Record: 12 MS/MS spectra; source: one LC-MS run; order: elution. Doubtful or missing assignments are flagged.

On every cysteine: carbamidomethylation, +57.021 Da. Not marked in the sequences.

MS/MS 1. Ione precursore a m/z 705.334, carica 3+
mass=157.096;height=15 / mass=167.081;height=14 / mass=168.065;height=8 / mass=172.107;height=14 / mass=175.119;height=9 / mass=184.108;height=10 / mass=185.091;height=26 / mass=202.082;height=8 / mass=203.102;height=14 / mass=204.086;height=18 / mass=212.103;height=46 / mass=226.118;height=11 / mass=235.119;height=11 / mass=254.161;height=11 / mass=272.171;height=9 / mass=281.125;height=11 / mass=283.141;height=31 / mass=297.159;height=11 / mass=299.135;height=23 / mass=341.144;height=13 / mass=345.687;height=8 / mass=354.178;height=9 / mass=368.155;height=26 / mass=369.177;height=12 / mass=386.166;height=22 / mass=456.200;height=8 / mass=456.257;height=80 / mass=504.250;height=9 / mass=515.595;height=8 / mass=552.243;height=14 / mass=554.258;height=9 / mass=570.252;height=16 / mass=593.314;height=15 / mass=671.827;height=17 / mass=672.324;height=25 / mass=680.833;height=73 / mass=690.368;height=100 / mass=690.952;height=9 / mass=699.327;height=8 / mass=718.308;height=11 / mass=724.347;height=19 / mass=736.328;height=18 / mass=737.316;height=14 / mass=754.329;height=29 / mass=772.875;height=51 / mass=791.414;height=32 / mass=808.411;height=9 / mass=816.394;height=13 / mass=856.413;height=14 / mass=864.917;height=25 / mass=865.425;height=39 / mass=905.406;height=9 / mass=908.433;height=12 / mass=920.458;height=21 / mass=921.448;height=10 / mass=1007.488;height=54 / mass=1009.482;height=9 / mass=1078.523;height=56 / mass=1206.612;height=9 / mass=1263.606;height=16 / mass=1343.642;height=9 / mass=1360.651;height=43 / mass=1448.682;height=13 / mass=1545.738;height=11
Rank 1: PNSSPSPSPGQASETPHPRPS (confidence 0.99)
Elemental formula: C88H136N28O33; Share of listed intensity explained: 82%
Ions assigned:
184.108	a2+
185.091	y2-H2O+
202.082	internal NS
203.102	y2+
212.103	b2+
235.119	internal PH
254.161	internal PR
281.125	b3-H2O+
283.141	internal PGQ
297.159	y5++
299.135	b3+
345.687	y6++
354.178	internal PGQA
368.155	b4-H2O+
369.177	internal SPSP
386.166	b4+
456.257	y4+
504.250	y9++
552.243	b6-H2O+
570.252	b6+
593.314	y5+
671.827	y13-H2O++
672.324	y13-NH3++
680.833	y13++
690.368	y6+
699.327	p-H2O+++
724.347	y14++
736.328	b8-H2O+
737.316	b8-NH3+
754.329	b8+
772.875	y15++
791.414	y7+
816.394	y16++
864.917	y17++
865.425	y17++ isotope
908.433	y18++
920.458	y8+
1007.488	y9+
1078.523	y10+
1263.606	y12+
1343.642	y13-NH3+
1360.651	y13+

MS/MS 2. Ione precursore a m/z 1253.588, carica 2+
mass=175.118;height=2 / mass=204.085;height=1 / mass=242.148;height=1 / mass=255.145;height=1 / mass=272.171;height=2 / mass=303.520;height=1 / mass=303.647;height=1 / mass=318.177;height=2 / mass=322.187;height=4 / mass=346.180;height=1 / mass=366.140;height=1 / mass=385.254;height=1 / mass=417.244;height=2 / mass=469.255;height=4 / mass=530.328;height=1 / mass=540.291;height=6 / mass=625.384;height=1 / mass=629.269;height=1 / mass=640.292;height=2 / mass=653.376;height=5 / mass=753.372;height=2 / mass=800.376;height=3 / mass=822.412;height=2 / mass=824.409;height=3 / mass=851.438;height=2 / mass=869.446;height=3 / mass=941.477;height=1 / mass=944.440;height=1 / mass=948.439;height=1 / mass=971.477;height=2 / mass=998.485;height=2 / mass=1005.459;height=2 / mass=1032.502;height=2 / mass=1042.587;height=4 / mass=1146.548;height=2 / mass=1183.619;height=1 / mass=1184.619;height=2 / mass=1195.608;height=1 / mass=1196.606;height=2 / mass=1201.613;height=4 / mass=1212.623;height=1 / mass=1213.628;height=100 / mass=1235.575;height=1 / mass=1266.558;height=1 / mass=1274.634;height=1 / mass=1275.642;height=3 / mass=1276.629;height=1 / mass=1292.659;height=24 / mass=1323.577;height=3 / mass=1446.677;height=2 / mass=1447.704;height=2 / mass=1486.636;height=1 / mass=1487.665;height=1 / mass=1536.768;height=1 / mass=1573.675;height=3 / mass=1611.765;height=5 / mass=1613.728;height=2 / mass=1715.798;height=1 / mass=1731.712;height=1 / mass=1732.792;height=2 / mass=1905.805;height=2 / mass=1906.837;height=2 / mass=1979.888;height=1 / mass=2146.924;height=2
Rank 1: SLRLQ(deam)SSSASYGGGFGGGSCQLGGGR as its M+2 isotope (confidence 0.60); SLRLQSSSASYGGGFGGGSCQLGGGR as its M+3 isotope (confidence 0.30)
Ions assigned, taking the likeliest candidate:
175.118	y1+
346.180	y4+
948.439	y10+
1005.459	y11+
1266.558	y14+
1323.577	y15+
1486.636	y16+
1573.675	y17+
1613.728	b17+
1905.805	y21+

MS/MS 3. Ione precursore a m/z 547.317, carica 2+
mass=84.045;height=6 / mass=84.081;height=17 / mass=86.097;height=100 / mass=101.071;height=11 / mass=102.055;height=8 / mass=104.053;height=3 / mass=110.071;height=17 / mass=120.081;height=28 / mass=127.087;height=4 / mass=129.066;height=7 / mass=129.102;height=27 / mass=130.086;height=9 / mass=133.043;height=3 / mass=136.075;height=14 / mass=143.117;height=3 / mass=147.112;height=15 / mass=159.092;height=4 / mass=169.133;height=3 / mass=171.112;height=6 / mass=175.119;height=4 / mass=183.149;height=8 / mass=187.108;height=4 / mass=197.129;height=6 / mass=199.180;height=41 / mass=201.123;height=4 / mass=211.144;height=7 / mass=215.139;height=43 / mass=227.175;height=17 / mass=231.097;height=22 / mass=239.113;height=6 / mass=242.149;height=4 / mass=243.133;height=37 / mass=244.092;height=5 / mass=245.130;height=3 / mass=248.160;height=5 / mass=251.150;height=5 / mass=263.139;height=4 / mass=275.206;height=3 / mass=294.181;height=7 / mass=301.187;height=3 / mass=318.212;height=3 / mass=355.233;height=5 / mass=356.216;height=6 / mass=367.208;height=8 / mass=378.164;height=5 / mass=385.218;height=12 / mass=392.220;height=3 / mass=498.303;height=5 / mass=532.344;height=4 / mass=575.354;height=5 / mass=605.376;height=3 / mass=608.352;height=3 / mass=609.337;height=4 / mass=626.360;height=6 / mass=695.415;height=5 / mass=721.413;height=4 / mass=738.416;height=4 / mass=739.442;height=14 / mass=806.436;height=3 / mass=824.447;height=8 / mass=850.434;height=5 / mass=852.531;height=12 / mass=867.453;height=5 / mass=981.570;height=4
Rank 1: LLEYSGLK(carb)K (confidence 0.75); anything else (confidence 0.25)
Ions assigned:
84.045	imm. E-H2O
84.081	imm. K-NH3
86.097	imm. L/I
102.055	imm. E
129.102	y1-H2O+
130.086	y1-NH3+
136.075	imm. Y
147.112	y1+
199.180	a2+
227.175	b2+
301.187	y2-NH3+
318.212	y2+
356.216	b3+
575.354	y5+
738.416	y6+
850.434	y7-NH3+
867.453	y7+

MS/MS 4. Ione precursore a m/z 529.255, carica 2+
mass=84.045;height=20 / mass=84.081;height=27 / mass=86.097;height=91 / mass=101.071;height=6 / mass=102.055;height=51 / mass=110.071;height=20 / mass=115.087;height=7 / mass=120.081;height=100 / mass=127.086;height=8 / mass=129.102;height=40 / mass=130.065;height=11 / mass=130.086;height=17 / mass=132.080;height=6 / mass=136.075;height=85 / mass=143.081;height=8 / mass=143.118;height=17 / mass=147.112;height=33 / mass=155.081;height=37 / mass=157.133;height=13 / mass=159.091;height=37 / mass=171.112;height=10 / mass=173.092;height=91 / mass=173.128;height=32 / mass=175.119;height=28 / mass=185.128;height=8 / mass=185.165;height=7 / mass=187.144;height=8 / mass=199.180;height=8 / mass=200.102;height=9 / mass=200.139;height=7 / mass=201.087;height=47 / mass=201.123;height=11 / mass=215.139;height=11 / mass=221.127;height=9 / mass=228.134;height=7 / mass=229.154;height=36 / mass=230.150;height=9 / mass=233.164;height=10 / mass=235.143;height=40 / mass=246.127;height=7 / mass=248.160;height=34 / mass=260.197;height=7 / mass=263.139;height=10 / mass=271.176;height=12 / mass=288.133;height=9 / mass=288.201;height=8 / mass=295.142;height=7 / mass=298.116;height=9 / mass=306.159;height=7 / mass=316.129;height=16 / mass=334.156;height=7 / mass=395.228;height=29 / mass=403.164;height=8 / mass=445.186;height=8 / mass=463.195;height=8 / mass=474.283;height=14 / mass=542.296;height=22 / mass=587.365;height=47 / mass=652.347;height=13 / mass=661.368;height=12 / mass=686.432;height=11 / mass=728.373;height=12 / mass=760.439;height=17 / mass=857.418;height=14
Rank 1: AEEWFFTK (confidence 0.99)
Elemental formula: C52H68N10O14; Share of listed intensity explained: 44%
Ions assigned:
84.045	imm. E-H2O
84.081	imm. K-NH3
102.055	imm. E
120.081	imm. F
129.102	y1-H2O+
130.086	y1-NH3+
147.112	y1+
159.091	imm. W
173.092	a2+
201.087	b2+
230.150	y2-H2O+
248.160	y2+
263.139	y4-NH3++
395.228	y3+
445.186	internal EWF-H2O
463.195	internal EWF
542.296	y4+
728.373	y5+
857.418	y6+

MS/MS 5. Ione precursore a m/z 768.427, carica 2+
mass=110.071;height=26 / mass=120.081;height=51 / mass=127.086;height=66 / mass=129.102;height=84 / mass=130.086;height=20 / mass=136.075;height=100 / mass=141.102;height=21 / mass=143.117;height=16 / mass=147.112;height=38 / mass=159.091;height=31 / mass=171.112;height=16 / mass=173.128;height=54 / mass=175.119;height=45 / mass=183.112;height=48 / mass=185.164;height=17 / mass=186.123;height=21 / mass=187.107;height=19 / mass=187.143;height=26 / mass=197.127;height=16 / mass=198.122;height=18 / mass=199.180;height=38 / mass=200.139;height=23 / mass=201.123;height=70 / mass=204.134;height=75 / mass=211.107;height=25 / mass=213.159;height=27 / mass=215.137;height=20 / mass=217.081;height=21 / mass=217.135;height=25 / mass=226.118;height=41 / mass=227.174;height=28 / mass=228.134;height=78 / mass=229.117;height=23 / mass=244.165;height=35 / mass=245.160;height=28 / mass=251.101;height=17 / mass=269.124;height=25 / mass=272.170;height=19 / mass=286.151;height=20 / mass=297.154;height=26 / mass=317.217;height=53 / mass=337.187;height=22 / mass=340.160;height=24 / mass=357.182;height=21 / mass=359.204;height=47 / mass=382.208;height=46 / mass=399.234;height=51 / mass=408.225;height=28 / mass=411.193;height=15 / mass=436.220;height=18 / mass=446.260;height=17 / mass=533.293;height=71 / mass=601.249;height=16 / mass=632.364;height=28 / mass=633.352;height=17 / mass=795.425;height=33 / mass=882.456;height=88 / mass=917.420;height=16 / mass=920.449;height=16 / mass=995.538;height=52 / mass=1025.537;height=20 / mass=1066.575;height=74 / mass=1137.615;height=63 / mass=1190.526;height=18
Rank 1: LNK(carb)AALSYVSEIGK (confidence 0.90)
Elemental formula: C68H114N18O22; Share of listed intensity explained: 59%
Ions assigned:
129.102	y1-H2O+
130.086	y1-NH3+
136.075	imm. Y
143.117	internal IG-CO
147.112	y1+
171.112	internal IG
173.128	internal LS-CO
183.112	internal LS-H2O
186.123	y2-H2O+
187.107	y2-NH3+
200.139	a2+
201.123	internal LS
204.134	y2+
211.107	b2-NH3+
217.081	internal SE
228.134	b2+
251.101	internal SY
286.151	internal NK(carb)
317.217	y3+
382.208	b3-NH3+
399.234	b3+
446.260	y4+
533.293	y5+
632.364	y6+
795.425	y7+
882.456	y8+
995.538	y9+
1066.575	y10+
1137.615	y11+

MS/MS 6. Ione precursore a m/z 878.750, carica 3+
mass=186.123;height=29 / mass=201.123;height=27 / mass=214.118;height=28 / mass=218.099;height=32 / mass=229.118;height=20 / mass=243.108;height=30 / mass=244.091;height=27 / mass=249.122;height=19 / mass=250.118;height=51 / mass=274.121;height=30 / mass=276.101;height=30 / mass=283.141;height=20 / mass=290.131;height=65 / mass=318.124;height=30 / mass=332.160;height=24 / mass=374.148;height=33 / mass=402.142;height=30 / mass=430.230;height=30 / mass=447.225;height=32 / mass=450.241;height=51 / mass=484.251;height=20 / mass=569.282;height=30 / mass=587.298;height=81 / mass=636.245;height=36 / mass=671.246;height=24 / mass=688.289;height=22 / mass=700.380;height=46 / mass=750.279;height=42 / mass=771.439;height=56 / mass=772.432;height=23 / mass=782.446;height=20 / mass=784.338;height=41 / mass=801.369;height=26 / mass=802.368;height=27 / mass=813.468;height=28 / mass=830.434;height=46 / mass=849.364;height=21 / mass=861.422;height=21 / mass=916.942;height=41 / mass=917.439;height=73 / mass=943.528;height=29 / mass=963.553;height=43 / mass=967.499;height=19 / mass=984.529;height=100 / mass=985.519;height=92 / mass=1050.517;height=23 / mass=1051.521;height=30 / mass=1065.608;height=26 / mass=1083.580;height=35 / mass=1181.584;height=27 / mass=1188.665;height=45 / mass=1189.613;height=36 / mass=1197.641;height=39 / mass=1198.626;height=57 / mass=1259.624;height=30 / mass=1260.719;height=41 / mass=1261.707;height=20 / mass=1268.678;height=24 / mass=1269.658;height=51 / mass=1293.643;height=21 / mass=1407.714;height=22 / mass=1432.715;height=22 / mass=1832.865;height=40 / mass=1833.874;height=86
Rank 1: WMAGNQLPSGCYAN(deam)VGNLLHTAMK (confidence 0.70); WMAGNQLPSGCYANVGNLLHTAMK as its M+1 isotope (confidence 0.15); WMAGNQLPSGCYANVGN(deam)LLHTAMK (confidence 0.05)
Ions assigned, taking the likeliest candidate:
243.108	internal NQ
290.131	a2+
318.124	b2+
332.160	y3-NH3+
374.148	internal MAGN
402.142	internal PSGC
450.241	y4+
484.251	y9-NH3++
569.282	y5-H2O+
587.298	y5+
636.245	internal PSGCYA
688.289	b6+
700.380	y6+
784.338	b7-NH3+
801.369	b7+
813.468	y7+
917.439	y17++
967.499	y9-NH3+
984.529	y9+
1065.608	y10-H2O+
1083.580	y10+
1181.584	y11-NH3+
1198.626	y11+
1269.658	y12+
1432.715	y13+
1833.874	y17+

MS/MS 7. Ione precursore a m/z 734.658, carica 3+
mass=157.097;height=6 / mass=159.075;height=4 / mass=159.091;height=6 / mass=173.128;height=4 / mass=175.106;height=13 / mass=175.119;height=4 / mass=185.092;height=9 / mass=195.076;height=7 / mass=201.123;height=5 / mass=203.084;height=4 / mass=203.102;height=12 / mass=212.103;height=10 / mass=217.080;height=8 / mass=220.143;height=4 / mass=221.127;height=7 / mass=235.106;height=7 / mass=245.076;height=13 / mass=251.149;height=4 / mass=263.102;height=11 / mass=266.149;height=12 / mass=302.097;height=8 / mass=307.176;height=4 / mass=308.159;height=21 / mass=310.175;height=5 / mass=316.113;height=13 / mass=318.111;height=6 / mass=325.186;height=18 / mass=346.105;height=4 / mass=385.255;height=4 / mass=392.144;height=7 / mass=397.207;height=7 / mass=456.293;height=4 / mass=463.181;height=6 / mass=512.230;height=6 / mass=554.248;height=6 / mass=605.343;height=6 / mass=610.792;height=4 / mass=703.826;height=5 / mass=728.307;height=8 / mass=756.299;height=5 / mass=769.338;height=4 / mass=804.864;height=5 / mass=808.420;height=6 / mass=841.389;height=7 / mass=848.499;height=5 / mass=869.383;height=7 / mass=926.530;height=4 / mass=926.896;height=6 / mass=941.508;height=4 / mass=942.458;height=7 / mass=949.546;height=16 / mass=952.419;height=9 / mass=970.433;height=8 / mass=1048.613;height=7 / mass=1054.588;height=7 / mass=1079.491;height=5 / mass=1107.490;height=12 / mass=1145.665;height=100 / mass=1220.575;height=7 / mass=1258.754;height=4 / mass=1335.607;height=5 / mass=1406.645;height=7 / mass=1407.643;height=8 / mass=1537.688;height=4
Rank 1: TTFDEAMADLHT(fo)LSEDSYK (confidence 0.80); TTFDEAMADLHTLS(fo)EDSYK (confidence 0.10)
Ions assigned, taking the likeliest candidate:
175.106	a2+
185.092	b2-H2O+
203.102	b2+
310.175	y2+
316.113	internal DEA
318.111	internal MAD
392.144	internal FDE
397.207	y3+
463.181	internal FDEA
512.230	y4+
554.248	y9++
610.792	y10++
703.826	y12++
728.307	y6+
769.338	y13++
804.864	y14++
841.389	y7+
869.383	y15++
926.896	y16++
952.419	y8-H2O+
970.433	y8+
1107.490	y9+
1220.575	y10+
1335.607	y11+
1406.645	y12+
1407.643	y12+ isotope
1537.688	y13+

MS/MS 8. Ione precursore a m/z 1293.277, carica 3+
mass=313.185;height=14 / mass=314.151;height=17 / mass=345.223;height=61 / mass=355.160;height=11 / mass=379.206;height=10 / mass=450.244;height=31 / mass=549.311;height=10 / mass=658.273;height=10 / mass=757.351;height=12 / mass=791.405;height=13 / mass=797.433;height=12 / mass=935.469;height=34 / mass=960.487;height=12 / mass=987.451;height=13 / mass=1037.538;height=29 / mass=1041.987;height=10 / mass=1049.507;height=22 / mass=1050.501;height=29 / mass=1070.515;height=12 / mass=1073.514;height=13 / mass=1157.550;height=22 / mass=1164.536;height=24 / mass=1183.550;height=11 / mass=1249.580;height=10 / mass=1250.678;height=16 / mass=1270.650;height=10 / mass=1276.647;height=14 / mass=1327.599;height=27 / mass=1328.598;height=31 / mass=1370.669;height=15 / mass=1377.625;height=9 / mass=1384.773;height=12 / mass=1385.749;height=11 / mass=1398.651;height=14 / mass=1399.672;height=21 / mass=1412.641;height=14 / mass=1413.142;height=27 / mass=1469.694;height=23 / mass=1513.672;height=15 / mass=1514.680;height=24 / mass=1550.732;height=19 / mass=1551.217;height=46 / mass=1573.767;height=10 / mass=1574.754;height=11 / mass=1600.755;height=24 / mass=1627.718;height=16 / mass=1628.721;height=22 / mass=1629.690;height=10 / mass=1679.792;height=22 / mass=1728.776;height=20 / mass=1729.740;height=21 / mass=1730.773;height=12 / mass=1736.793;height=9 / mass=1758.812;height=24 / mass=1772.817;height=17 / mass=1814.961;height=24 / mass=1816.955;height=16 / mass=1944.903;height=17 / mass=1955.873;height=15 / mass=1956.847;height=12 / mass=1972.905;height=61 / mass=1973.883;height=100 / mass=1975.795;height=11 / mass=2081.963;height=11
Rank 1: MTVADGTVYIAQ(deam)QMHFHWGGASSEISGSEHTVDGIR as its M+2 isotope (confidence 0.40); MTVADGTVYIAQQ(deam)MHFHWGGASSEISGSEHTVDGIR as its M+2 isotope (confidence 0.35); MTVADGTVYIAQQMHFHWGGASSEISGSEHTVDGIR as its M+3 isotope (confidence 0.10)
Ions assigned, taking the likeliest candidate:
314.151	b3-H2O+
345.223	y3+
658.273	b7-H2O+
757.351	b8-H2O+
797.433	y7+
1070.515	y10+
1157.550	y11+
1183.550	y22++
1270.650	y12+
1377.625	y25++
1399.672	y13+
1413.142	y26++
1469.694	y27++
1551.217	y28++
1573.767	y15+
1600.755	y29++
1679.792	y31++
1728.776	y32-NH3++
1758.812	y18+
1772.817	y33++
1944.903	y19+
2081.963	y20+

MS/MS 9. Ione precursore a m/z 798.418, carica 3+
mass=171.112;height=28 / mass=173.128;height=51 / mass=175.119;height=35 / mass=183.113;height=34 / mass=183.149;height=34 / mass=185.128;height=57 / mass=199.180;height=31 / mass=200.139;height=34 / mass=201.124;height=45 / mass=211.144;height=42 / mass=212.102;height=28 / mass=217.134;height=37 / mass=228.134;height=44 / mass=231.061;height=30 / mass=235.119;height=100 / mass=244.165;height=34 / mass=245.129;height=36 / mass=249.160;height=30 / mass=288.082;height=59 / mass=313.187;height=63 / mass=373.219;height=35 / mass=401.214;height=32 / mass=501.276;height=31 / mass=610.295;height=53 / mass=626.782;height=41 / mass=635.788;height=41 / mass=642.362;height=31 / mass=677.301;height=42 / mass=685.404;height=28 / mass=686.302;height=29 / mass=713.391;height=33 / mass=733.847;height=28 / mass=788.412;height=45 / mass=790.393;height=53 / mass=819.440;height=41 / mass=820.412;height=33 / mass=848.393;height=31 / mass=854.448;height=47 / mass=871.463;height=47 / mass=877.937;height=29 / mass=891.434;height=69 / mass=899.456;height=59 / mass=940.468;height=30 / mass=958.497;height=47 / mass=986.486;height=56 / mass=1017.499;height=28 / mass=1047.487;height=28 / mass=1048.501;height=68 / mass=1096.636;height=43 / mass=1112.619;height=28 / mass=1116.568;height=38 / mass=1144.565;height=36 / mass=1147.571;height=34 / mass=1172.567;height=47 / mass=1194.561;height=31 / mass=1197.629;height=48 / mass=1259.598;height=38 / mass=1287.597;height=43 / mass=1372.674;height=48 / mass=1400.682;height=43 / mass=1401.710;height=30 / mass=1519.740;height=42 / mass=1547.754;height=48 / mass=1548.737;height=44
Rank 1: ALQVTVPHFLDWS(fo)GEALQPTR (confidence 0.50); ALQVTVPHFLDWSGEALQPT(fo)R (confidence 0.15); anything else (confidence 0.35)
Ions assigned, taking the likeliest candidate:
175.119	y1+
185.128	b2+
313.187	b3+
373.219	y3+
501.276	y4+
610.295	internal PHFLD
635.788	y11-NH3++
685.404	y6+
790.393	b14++
871.463	y8+
891.434	y15++
986.486	y9+
1172.567	y10+
1287.597	y11+
1400.682	y12+
1547.754	y13+

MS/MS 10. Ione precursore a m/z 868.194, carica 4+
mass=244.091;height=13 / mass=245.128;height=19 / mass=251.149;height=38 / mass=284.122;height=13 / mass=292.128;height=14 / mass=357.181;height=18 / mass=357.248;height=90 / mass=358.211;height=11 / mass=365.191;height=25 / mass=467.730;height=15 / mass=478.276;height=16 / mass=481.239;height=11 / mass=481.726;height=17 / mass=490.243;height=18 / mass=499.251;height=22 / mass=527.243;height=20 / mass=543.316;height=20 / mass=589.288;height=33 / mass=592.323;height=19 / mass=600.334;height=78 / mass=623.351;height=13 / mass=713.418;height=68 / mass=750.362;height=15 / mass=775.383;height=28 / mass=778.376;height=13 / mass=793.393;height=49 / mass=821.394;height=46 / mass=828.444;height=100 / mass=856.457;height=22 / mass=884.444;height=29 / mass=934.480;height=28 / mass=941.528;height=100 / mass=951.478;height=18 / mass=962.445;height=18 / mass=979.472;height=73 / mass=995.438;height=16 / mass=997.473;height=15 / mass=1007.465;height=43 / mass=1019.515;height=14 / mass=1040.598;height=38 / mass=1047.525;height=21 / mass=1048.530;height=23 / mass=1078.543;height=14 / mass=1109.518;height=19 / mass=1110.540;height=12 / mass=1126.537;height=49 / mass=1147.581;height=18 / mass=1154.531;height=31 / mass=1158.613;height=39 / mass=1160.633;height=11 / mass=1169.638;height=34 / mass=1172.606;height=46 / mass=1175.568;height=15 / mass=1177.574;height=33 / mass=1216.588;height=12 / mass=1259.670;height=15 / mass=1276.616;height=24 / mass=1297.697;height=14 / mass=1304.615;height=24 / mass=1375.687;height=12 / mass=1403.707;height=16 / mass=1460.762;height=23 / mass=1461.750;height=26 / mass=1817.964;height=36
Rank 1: no confident match

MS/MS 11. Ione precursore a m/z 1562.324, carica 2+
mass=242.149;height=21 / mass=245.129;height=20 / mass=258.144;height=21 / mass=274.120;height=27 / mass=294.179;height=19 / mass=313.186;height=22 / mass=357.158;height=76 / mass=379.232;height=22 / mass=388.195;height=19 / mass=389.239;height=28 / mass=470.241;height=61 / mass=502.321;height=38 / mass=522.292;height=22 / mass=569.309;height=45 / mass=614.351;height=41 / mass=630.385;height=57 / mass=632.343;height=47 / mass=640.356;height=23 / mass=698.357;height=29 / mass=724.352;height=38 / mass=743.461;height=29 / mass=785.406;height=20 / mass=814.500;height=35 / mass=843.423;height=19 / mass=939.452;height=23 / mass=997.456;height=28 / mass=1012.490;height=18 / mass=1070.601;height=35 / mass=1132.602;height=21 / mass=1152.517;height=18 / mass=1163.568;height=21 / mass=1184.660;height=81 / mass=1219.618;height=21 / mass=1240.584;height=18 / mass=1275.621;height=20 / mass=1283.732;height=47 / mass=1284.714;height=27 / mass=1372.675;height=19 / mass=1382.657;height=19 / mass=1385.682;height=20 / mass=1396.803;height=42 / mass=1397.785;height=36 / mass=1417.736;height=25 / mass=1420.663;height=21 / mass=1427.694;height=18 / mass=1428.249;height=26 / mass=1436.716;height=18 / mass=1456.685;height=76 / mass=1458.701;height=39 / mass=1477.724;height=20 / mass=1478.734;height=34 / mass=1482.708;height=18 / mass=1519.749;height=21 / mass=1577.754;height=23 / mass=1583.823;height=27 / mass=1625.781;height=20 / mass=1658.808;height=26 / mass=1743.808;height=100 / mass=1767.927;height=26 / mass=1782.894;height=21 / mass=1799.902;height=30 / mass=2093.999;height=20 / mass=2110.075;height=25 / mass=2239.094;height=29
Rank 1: MLAPVCLVENNNEQLLVNQQAIQILEK as its M+2 isotope (confidence 0.50); MLAPVCLVENNN(deam)EQLLVNQQAIQILEK as its M+1 isotope (confidence 0.15); MLAPVCLVENN(deam)NEQLLVNQQAIQILEK as its M+1 isotope (confidence 0.10); MLAPVCLVEN(deam)NNEQLLVNQQAIQILEK as its M+1 isotope (confidence 0.10); anything else (confidence 0.15)
Ions assigned, taking the likeliest candidate:
245.129	b2+
258.144	y2-H2O+
313.186	internal QAI
357.158	internal PVC
389.239	y3+
470.241	internal PVCL
502.321	y4+
569.309	internal PVCLV
630.385	y5+
698.357	internal PVCLVE
743.461	y6+
785.406	b7+
814.500	y7+
1070.601	y9+
1184.660	y10+
1283.732	y11+
1396.803	y12+

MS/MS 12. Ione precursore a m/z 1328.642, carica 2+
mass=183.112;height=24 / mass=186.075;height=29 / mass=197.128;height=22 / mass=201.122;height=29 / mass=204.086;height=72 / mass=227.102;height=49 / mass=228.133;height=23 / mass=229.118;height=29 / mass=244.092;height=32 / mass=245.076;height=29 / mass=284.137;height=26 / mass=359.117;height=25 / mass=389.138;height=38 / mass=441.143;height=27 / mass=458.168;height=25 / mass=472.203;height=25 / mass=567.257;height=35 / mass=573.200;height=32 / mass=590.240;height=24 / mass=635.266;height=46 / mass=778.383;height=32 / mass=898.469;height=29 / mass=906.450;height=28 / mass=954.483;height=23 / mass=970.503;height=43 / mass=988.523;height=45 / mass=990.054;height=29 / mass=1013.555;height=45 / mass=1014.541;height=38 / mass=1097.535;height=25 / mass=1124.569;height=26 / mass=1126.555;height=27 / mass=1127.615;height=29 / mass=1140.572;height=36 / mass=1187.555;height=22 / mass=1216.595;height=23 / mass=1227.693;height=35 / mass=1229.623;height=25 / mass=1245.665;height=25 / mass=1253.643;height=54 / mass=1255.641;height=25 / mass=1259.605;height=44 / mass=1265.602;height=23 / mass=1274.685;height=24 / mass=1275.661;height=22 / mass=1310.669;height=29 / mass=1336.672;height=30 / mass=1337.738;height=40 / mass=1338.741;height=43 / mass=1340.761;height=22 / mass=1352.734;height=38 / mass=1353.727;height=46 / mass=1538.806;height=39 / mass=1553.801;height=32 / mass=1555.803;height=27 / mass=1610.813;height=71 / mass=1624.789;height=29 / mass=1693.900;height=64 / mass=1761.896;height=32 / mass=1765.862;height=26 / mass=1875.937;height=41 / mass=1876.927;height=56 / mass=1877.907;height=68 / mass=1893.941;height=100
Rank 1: LDENYQPWGPEPELPLHTLFFN (confidence 0.90)
Elemental formula: C126H174N28O36; Share of listed intensity explained: 28%
Ions assigned:
201.122	a2+
229.118	b2+
359.117	internal DEN
472.203	b4+
567.257	internal PWGPE
635.266	b5+
778.383	y6+
970.503	y8-H2O+
988.523	y8+
1310.669	y11-NH3+
1553.801	y13+
1610.813	y14+
1875.937	y16-H2O+
1876.927	y16-NH3+
1893.941	y16+

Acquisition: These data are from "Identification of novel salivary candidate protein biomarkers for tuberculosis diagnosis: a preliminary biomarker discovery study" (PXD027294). The sample was sourced from Homo sapiens. Saliva from people presenting with symptoms suggestive of tuberculosis was profiled by label-free shotgun proteomics to find candidate diagnostic protein biomarkers. Eleven confirmed TB cases were age-matched with eleven patients with other respiratory diseases, and pooled TB and non-TB samples were also run. Sample conditions: material: saliva. enzyme=trypsin. MS instrument: Q Exactive | fragmentation: HCD.